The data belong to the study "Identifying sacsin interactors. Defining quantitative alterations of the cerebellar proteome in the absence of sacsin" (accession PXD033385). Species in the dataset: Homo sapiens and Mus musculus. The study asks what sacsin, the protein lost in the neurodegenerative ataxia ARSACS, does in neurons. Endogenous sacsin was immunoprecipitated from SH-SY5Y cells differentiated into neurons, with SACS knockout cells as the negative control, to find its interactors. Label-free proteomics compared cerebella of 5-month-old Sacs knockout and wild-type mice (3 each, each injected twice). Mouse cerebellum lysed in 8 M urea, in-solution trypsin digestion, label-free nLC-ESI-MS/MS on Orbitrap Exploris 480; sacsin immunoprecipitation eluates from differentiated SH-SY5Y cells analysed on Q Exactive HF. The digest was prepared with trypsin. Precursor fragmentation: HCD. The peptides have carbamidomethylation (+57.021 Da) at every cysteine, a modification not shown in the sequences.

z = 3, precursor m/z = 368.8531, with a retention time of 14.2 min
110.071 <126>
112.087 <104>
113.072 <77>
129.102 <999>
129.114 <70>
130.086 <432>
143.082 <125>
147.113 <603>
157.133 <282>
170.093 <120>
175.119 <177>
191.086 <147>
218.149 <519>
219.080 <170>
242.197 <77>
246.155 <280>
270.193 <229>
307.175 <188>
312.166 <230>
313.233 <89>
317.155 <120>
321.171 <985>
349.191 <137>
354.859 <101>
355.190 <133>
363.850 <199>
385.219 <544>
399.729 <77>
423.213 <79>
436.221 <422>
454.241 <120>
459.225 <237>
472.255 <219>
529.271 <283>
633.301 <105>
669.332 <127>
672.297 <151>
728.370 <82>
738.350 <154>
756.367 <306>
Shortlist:
- RLDSGS(-18.01)ASMAK (confidence 0.85)
Mods: dehydration on S6
Chemical formula: C44H77N15O16S
Precursor mass error: -1.7 ppm
Explained intensity: 62%
Bonds covered: 8 of 10
Source protein: Long-chain specific acyl-CoA dehydrogenase, mitochondrial (Acadl, P51174)
Species: Mus musculus
Order not fixed by the main ion series: R1-L2, S6-A7
Ions assigned: 129.102 (y1-H2O+) | 147.113 (y1+) | 385.219 (b3+) | 218.149 (y2+) | 130.086 (y1-NH3+) | 436.221 (y4+) | 756.367 (b8+) | 529.271 (b5+) | 270.193 (b2+) | 472.255 (b4+) | 219.080 (SM internal) | 738.350 (b8-H2O+) | 191.086 (SM-CO internal) | 349.191 (y3+) | 669.332 (b7+) | 317.155 (y7++) | 454.241 (b4-H2O+) | 633.301 (y7+) | 112.087 (Imm-R-NH3) | 728.370 (a8+) | 242.197 (a2+) | 129.114 (a1+)